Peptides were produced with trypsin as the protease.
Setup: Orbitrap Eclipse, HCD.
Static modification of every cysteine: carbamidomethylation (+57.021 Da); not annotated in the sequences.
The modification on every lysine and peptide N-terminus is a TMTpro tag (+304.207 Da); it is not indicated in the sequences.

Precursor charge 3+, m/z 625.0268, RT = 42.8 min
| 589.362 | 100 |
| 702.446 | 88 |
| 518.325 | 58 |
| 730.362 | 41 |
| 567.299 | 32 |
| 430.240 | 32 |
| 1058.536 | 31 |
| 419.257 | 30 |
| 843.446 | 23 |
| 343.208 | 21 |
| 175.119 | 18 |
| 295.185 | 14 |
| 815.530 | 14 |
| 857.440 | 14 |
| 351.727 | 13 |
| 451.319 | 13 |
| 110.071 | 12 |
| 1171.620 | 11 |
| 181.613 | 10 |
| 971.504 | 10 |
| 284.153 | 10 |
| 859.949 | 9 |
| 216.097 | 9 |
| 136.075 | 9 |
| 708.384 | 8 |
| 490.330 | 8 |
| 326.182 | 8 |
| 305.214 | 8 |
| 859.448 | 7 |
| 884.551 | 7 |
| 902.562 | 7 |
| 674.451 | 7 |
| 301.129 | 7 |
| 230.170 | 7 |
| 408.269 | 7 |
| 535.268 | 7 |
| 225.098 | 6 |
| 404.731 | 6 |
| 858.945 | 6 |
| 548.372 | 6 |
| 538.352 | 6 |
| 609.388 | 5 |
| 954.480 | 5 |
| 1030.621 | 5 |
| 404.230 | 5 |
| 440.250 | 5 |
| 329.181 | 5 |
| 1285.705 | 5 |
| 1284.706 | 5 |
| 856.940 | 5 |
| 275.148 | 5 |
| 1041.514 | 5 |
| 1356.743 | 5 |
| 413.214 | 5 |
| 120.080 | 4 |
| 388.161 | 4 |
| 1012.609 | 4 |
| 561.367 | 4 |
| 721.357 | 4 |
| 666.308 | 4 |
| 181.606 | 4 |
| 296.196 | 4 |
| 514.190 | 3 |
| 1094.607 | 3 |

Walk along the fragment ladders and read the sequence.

The precursor has m/z 625.0268 and charge 3+, which gives a neutral mass of 1872.059 Da.

y series, read from the C-terminus, starting from water plus a proton (19.018):
y1 175.119: +156.101 = R
y3 343.208: +168.089 = possibly A + P (order not shown)
y4 430.240: +87.032 = S
y5 567.299: +137.059 = H
y6 730.362: +163.063 = Y
y7 843.446: +113.084 = L/I
y8 971.504: +128.058 = Q
y9 1058.536: +87.032 = S
y10 1171.620: +113.084 = L/I
y11 1284.706: +113.086 = L/I
Between the last y ion and the whole peptide (MH+): 588.36 = possibly Q + R, after taking off the terminal +304.21 (order not shown)

b series from the N-terminal end, starting value H+ (1.007):
b1 419.257: +418.250 = N with the terminal +304.21
b2 518.325: +99.068 = V
b3 589.362: +71.037 = A
b4 702.446: +113.084 = L/I
b5 815.530: +113.084 = L/I
b6 902.562: +87.032 = S
b7 1030.621: +128.059 = Q

Partial sequence: NVALLSQLYHS[168.089 Da]R. Any L could be I.

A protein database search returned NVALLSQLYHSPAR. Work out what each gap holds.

The gap of 168.089 is PA, calculated 168.090.
Its calculated mass is 1872.054 Da, and the precursor gives 1872.059.

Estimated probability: 0.99
Identified fragments:
ion	m/z
H immonium	110.071
Y immonium	136.075
y1	175.119
int(SQ)	216.097
int(HS)	225.098
y5-H2O++	275.148
y5++	284.153
int(YH)	301.129
intact tag	305.214
y3-NH3	326.182
int(LSQ)	329.181
y3	343.208
int(YHS)	388.161
y4-NH3	413.214
b1	419.257
y4	430.240
a2	490.330
b2	518.325
a3	561.367
y5	567.299
b3	589.362
a4	674.451
b4	702.446
y6	730.362
b5	815.530
y7	843.446
b6-H2O	884.551
b6	902.562
y8-NH3	954.480
y8	971.504
b7-H2O	1012.609
b7	1030.621
y9-NH3	1041.514
y9	1058.536
y10	1171.620
y11	1284.706
y11 M+1	1285.705